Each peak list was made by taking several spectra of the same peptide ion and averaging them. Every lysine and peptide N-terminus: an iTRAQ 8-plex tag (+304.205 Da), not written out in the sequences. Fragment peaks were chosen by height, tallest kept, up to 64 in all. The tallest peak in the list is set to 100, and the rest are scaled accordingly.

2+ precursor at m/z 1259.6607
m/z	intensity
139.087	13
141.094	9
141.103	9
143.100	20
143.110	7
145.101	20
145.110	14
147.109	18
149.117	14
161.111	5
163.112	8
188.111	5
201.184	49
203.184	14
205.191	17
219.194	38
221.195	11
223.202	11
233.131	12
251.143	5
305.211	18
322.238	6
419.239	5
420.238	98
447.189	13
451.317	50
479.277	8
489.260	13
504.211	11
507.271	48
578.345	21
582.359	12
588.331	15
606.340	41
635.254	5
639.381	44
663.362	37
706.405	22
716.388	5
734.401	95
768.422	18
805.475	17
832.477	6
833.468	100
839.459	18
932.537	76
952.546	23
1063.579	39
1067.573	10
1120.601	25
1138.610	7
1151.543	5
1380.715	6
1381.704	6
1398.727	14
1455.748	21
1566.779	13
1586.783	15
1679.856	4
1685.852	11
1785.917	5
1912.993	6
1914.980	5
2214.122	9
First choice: DSVGAVVMGPYADLAEGMK
Assignment confidence: 99%
Calculated mass: 2517.3069 Da
Explained intensity: 73%
Species: Escherichia coli
Ions assigned: tag ion = 305.211, b1 = 420.238, internal PYAD = 447.189, y1 = 451.317, a2 = 479.277, b2-18 = 489.260, b2 = 507.271, a3 = 578.345, y2 = 582.359, b3-18 = 588.331, b3 = 606.340, y3 = 639.381, b4 = 663.362, a5 = 706.405, b5-18 = 716.388, b5 = 734.401, y4 = 768.422, a6 = 805.475, b6 = 833.468, y5 = 839.459, b7 = 932.537, y6 = 952.546, b8 = 1063.579, y7 = 1067.573, b9 = 1120.601, y8 = 1138.610, b11 = 1380.715, y10-17 = 1381.704, y10 = 1398.727, y11 = 1455.748, b13 = 1566.779, y12 = 1586.783, b14 = 1679.856, y13 = 1685.852, y16 = 1912.993

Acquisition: The sample derives from Escherichia coli. Tandem mass spectra were obtained by HCD.